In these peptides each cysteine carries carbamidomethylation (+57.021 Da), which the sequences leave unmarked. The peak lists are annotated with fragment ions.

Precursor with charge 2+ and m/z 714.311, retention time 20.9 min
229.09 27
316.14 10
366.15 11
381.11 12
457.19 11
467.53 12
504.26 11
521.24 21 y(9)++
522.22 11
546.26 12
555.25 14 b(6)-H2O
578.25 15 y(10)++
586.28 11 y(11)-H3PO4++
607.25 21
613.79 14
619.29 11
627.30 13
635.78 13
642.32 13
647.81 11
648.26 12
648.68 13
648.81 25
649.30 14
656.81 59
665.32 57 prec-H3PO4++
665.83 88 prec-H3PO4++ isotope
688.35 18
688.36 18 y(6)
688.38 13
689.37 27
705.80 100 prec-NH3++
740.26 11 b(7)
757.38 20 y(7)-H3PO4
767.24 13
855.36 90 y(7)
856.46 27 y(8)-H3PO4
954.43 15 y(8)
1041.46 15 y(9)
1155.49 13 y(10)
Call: SANNSVS(+79.97)PSESLR - 98%
Modified residues: phosphorylation on S7 | Elemental formula: C53H91N18O26P | Theoretical neutral mass: 1426.6090 Da | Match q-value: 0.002 | From protein: Transducin-like enhancer protein 3 (TLE3, Q04726) | Residues: 197-209 | Organism: Homo sapiens | Termini: one end was not made by the enzyme

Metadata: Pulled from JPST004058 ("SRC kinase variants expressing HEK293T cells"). organism=Homo sapiens. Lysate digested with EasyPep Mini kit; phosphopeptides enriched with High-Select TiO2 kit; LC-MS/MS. Sample details: strain: HEK293T; material: cell lysate; extract: TiO2 phosphopeptide enrichment; genotype: GFP only (control). Protein digestion was performed with trypsin.